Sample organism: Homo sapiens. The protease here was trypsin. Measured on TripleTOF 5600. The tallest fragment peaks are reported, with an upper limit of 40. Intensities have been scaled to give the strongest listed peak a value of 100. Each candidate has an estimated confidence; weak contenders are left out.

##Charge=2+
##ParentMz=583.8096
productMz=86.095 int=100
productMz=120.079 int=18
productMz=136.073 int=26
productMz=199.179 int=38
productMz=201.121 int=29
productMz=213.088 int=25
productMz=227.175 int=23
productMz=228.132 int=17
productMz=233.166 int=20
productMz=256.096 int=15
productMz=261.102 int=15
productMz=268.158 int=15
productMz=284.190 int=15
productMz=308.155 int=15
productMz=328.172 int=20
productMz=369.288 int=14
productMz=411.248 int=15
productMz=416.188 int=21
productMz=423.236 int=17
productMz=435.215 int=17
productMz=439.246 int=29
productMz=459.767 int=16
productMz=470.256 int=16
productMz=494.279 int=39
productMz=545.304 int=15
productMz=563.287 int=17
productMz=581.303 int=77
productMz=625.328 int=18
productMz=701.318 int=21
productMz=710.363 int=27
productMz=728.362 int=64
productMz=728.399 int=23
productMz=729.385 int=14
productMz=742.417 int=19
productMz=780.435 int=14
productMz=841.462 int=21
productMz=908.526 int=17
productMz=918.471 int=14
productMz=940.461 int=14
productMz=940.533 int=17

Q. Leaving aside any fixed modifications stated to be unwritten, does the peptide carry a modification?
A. Yes, record cyclisation to pyroglutamate on the N-terminus.

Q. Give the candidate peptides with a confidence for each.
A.
* [Gln->pyro-Glu]-QTLLFSATFR | 0.99

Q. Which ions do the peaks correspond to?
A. {"423.236": "y3 +TFR", "494.279": "y4 +A", "581.303": "y5 +S", "728.362": "y6 +F", "841.462": "y7 +L", "213.088": "b2 +[Gln->pyro-Glu]-QT", "563.287": "y5-H2O", "710.363": "y6-H2O", "308.155": "b3-H2O", "199.179": "LL-CO internal", "227.175": "LL internal", "86.095": "imm. L/I", "120.079": "imm. F"}

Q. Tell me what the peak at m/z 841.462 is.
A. At m/z 841.462 the ion is y7, which denotes the last 7 residues (LFSATFR), charge 1+.

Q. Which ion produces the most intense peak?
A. m/z 86.095 is due to imm. L/I, that is, the immonium ion of leucine or isoleucine.

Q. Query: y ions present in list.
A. y3, y4, y5, y6 and y7.

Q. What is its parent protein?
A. ATP-dependent RNA helicase DDX42 (DDX42, Q86XP3), residues 433 to 442.